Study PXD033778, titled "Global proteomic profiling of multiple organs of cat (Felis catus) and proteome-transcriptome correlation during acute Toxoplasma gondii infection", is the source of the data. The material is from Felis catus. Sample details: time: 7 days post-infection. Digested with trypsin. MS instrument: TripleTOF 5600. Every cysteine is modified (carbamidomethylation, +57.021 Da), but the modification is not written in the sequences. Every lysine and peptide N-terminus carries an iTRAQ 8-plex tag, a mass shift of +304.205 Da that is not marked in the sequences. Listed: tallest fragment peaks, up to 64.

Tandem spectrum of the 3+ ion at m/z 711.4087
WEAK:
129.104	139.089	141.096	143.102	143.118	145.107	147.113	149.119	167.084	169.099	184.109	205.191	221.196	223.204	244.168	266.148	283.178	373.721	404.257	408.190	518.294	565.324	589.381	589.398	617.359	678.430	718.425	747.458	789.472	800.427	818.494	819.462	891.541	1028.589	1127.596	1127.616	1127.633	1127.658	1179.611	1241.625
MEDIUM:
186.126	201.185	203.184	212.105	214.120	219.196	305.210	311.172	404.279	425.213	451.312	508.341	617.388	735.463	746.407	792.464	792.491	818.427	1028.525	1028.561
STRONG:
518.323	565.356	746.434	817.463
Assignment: VNVEAPNVNVGGLGGK
Confidence: very strong
Error: -7.9 ppm
Explained intensity: 58%
Source protein: AHNAK nucleoprotein (AHNAK, A0ABI8ARF9)
Protein positions: 585-600
Residues whose order the peaks leave open: P6-N7
Peak annotations: 817.463: b5 | 746.434: b4 | 565.356: y3 | 518.323: b2 | 404.279: b1 | 617.388: b3 | 792.491: y6 | 1028.561: b7 | 425.213: internal PNVN | 451.312: y1 | 735.463: y5 | 311.172: internal PNV | 508.341: y2 | 305.210: intact tag | 589.398: a3 | 678.430: y4 | 789.472: a5 | 891.541: y7 | 283.178: y3++ | 718.425: y5-NH3 | 1127.633: b8 | 800.427: b5-NH3